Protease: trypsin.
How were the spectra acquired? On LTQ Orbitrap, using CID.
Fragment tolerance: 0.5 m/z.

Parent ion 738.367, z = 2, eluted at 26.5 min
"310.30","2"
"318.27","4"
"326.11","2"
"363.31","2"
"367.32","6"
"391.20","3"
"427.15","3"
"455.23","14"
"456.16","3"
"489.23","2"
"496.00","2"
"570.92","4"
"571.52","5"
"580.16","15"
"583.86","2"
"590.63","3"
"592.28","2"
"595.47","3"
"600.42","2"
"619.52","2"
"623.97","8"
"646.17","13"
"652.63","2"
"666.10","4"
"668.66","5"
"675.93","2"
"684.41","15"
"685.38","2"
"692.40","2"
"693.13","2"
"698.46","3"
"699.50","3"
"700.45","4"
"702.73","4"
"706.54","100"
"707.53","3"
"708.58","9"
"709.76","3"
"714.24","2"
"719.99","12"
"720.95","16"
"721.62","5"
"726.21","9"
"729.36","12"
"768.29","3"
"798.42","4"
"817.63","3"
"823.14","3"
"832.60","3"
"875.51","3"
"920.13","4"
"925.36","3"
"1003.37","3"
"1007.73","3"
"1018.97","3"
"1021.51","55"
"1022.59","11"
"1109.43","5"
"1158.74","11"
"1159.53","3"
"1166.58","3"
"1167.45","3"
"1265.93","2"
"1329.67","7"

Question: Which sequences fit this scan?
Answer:
1) M[Oxidation]GLHPSEIVEGYK (99%)

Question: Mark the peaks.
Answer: 310.30 [y2+], 367.32 [y3+], 595.47 [y5+], 708.58 [y6+], 1021.51 [y9+], 1158.74 [y10+], 580.16 [y10++], 318.27 [b3+], 455.23 [b4+], 768.29 [b7+], 1166.58 [b11+], 1329.67 [b12+], 427.15 [a4+], 729.36 [p-H2O++], 456.16 [b4+ 13C], 709.76 [y6+ 13C], 1022.59 [y9+ 13C]

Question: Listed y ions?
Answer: y2, y3, y5, y6, y9 and y10.

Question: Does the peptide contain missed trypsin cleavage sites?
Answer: None present.

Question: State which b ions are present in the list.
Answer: b3, b4, b7, b11 and b12.